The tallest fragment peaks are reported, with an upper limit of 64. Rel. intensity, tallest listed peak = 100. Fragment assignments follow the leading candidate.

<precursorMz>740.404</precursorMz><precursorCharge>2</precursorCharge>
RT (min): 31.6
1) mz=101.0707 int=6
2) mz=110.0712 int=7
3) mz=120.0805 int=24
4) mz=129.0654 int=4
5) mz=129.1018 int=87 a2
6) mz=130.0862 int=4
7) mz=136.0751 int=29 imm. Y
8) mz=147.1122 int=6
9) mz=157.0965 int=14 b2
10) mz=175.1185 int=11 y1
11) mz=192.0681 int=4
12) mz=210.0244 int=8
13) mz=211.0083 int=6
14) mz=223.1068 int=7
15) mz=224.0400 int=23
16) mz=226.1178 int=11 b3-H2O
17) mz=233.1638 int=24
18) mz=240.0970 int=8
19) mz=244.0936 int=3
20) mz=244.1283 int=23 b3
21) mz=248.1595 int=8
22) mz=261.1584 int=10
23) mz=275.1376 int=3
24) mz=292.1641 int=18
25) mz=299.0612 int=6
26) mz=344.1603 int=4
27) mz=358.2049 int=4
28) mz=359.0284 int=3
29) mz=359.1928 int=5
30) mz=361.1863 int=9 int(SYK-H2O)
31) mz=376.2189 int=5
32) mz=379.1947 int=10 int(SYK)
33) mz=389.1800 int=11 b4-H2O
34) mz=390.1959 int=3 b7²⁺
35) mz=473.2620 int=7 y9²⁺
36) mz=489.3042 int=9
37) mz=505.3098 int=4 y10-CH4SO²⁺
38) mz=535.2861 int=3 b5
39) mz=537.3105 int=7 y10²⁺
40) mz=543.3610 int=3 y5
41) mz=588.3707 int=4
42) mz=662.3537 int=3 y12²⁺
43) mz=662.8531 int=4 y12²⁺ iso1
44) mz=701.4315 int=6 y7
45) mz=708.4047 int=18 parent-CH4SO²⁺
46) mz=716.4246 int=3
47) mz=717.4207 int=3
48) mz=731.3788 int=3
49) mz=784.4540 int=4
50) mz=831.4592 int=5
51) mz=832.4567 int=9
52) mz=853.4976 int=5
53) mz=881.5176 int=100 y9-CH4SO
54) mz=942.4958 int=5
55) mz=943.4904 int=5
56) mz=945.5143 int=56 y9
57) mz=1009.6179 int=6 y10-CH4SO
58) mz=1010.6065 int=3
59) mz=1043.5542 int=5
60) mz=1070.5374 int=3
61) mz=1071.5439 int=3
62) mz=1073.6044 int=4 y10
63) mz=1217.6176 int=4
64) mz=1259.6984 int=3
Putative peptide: GVSYKPM(+15.99)SAAALLR
Confidence: near certain
Other contenders: -
Mods: oxidation on M7 | Formula: C65H110N18O19S | Explained intensity: 61% | Order not shown by the fragments: G1-V2, P6-M7, S8-A9, A10-L13

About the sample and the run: Cleavage enzyme: trypsin. Spectra from Q Exactive HF.